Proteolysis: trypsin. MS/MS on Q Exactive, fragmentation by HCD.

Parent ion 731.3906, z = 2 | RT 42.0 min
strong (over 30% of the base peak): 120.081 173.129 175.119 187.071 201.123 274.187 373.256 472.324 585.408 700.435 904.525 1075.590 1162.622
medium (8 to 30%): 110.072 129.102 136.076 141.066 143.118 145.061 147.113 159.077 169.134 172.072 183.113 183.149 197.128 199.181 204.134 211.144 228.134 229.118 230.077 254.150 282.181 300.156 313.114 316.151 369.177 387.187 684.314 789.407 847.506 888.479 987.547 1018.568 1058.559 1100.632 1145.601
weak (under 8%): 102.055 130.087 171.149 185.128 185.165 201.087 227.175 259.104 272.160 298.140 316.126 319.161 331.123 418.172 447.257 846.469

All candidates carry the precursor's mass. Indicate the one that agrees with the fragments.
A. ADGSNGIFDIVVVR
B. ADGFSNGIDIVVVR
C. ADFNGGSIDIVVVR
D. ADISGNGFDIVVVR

Choice D (ADISGNGFDIVVVR).

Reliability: very high, 99%
Ions assigned: 175.12 -> y1 | 274.19 -> y2 | 373.26 -> y3 | 472.32 -> y4 | 585.41 -> y5 | 700.44 -> y6 | 847.51 -> y7 | 904.53 -> y8 | 1018.57 -> y9 | 1075.59 -> y10 | 1162.62 -> y11 | 187.07 -> b2 | 300.16 -> b3 | 387.19 -> b4 | 1058.56 -> y10-NH3 | 1145.60 -> y11-NH3 | 369.18 -> b4-H2O | 159.08 -> a2 | 272.16 -> a3 | 145.06 -> int SG | 172.07 -> int GN | 173.13 -> int IS-CO | 183.11 -> int IS-H2O | 201.12 -> int IS | 229.12 -> int DI | 259.10 -> int SGN | 298.14 -> int DIS-H2O | 316.13 -> int SGNG | 316.15 -> int DIS | 120.08 -> immonium F